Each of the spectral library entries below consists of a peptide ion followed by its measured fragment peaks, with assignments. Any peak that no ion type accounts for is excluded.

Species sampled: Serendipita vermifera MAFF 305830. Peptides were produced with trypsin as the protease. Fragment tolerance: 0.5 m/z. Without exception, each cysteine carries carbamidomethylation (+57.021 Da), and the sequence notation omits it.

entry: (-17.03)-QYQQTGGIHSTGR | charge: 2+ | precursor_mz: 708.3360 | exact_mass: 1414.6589
#mass/charge	Height	Annotation
231.94	10.9	y2
275.06	6.9	b2
420.39	17.6	y4
557.24	22.3	y5
558.34	10.7	y5 iso1
632.40	8.0	b5
670.38	4.6	y6
672.36	8.9	b6-NH3
689.20	18.6	b6
699.24	100.0	precursor-H2O^2+
727.52	17.6	y7
728.48	7.9	y7 iso1
746.23	3.7	b7
784.28	29.9	y8
885.65	21.8	y9
886.57	11.3	y9 iso1
996.46	15.8	b9
1083.55	3.5	b10
$$$$
Confidence: high, 99%

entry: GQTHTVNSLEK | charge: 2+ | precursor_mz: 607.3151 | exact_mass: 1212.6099
#mass/charge	Height	Annotation
269.08	11.8	b3-H2O
276.30	11.8	y2
505.97	49.7	y9-H2O^2+
515.00	23.5	y9^2+
525.32	11.1	b5
598.27	100.0	precursor-H2O^2+
624.30	3.1	b6
689.38	23.6	y6
790.49	41.5	y7
791.40	16.3	y7 iso1
927.59	14.9	y8
938.43	10.1	b9
1028.62	9.3	y9
1050.56	14.4	b10-NH3
$$$$
Confidence: high, 99%

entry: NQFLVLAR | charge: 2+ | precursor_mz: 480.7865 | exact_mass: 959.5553
#mass/charge	Height	Annotation
226.16	13.1	b2-NH3
243.15	32.9	b2
246.28	6.9	y2
359.28	12.3	y3
390.22	31.3	b3
423.85	13.4	y7^2+
458.46	24.6	y4
459.29	1.3	y4 iso1
503.39	2.4	b4
571.63	23.9	y5
602.44	5.0	b5
698.43	3.0	b6-NH3
718.50	100.0	y6
769.54	2.6	b7-NH3
$$$$
Confidence: high, 99%

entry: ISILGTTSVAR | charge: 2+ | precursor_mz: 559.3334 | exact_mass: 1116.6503
#mass/charge	Height	Annotation
175.15	2.4	y1
201.09	3.2	b2
296.27	10.8	b3-H2O
314.25	12.0	b3
345.29	5.2	y3
399.38	5.3	a4
427.36	19.1	b4
428.52	4.1	b4 iso1
432.19	10.8	y4
459.20	14.4	y9^2+
466.39	5.9	b5-H2O
493.90	8.5	y10-H2O^2+
533.53	12.0	y5
550.51	100.0	precursor-H2O^2+
634.55	27.4	y6
673.41	12.1	y7-H2O
674.57	4.8	y7-H2O iso1
691.60	71.5	y7
692.45	23.3	y7 iso1
786.60	11.8	y8-H2O
804.42	22.5	y8
805.62	6.1	y8 iso1
917.49	10.2	y9
918.49	3.2	y9 iso1
925.52	4.7	b10-H2O
$$$$
Confidence: high, 99%

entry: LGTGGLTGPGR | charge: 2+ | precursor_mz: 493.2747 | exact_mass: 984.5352
#mass/charge	Height	Annotation
175.26	2.7	y1
481.36	5.9	b6-H2O
484.32	100.0	precursor-H2O^2+
487.31	6.5	y5
$$$$
Confidence: high, 99%